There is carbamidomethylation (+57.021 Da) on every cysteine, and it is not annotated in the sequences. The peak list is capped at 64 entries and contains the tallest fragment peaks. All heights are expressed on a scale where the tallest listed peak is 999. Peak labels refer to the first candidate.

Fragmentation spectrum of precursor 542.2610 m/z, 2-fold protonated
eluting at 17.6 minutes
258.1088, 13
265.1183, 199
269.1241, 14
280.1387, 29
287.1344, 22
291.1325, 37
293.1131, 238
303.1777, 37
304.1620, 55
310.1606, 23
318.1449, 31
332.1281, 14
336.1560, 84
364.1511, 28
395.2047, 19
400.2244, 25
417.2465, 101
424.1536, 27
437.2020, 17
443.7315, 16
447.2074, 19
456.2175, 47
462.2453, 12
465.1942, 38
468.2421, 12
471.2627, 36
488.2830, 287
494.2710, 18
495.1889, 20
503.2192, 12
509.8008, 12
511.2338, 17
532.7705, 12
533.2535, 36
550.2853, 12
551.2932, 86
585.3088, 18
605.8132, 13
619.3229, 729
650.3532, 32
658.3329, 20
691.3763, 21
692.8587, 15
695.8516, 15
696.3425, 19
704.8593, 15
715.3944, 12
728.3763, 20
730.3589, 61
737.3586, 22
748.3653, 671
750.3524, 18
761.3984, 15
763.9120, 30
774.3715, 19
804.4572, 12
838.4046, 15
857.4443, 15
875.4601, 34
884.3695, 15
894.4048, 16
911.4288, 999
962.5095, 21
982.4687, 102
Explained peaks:
- int(YE-CO), 265.1183
- y2-NH3, 287.1344
- int(YE), 293.1131
- y2, 304.1620
- y5^2, 310.1606
- b3-H2O, 318.1449
- int(EMA), 332.1281
- b3, 336.1560
- int(AYE), 364.1511
- y3-NH3, 400.2244
- y3, 417.2465
- int(YEM), 424.1536
- a4, 437.2020
- y7-H2O^2, 447.2074
- y7^2, 456.2175
- b4, 465.1942
- y4-NH3, 471.2627
- y4, 488.2830
- int(AYEM), 495.1889
- precursor-H2O^2, 533.2535
- y5, 619.3229
- y6-H2O, 730.3589
- y6, 748.3653
- y7-NH3, 894.4048
- y7, 911.4288
- y8, 982.4687
Possible sequences: {"TAYEMALER": "99%"}
PTMs: none | Mass error: +0.7 ppm | Share of listed intensity explained: 84% | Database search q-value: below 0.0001 | Species: Myxococcus xanthus | Observed mass: 1082.507 Da | Order taken from the database: E8-R9

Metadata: Taxonomy: Myxococcus xanthus. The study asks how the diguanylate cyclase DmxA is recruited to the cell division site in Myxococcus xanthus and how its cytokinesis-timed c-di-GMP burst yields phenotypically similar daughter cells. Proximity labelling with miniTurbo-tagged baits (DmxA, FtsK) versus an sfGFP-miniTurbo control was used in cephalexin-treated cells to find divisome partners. Sample details: material: cells; treatment: biotin 100 µM and cephalexin 35 µg/ml; time: 4 h; medium: 1% CTT liquid medium; extract: streptavidin enrichment of biotinylated proteins, on-bead tryptic digest. Protein cleavage by trypsin. The spectra come from Orbitrap Exploris 480, and fragmentation was by HCD.